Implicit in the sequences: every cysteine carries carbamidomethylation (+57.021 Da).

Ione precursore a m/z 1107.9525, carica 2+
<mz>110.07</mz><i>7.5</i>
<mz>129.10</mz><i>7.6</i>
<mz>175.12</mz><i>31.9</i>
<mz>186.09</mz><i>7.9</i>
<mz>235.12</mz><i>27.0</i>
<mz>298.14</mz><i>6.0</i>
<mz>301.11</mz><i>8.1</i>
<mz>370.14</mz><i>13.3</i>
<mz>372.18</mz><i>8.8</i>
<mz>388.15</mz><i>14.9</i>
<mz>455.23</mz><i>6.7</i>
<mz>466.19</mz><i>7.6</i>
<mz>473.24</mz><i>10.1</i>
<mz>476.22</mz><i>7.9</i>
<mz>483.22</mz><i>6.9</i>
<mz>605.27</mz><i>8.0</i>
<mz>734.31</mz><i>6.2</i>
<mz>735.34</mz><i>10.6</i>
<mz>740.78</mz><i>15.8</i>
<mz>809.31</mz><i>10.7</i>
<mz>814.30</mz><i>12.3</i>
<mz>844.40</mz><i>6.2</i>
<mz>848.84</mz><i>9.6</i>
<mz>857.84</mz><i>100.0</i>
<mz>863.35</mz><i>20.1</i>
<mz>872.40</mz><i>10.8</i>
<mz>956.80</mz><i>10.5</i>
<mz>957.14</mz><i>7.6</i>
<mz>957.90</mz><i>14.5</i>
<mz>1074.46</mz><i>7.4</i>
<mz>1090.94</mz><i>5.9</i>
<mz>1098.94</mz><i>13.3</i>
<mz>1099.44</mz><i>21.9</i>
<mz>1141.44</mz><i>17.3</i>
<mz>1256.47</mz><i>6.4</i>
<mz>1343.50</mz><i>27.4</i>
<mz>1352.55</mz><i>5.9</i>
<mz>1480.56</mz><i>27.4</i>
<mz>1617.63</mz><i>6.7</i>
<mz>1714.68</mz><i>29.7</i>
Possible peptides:
- GQDSIPHHSDYDEEEWDR [0.99]
Mods: none | Theoretical neutral mass: 2213.8886 Da | Bonds covered: 14 of 17
Peak identities:
110.07 H immonium
175.12 y1
186.09 b2
235.12 PH internal
301.11 b3
370.14 b4-H2O
372.18 PHH internal
388.15 b4
476.22 y3
483.22 b5-H2O
605.27 y4
734.31 y5
735.34 b7
740.78 y11++
809.31 y12++
844.40 a8
848.84 y13-H2O++
857.84 y13++
863.35 y6
872.40 b8
957.90 y15++
1074.46 b10
1098.94 precursor-H2O++
1099.44 precursor-NH3++
1141.44 y8
1256.47 y9
1343.50 y10
1352.55 b12
1480.56 y11
1617.63 y12
1714.68 y13

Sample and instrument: Organism(s): Homo sapiens. Proteolytic enzyme: trypsin. The data were collected using HCD fragmentation.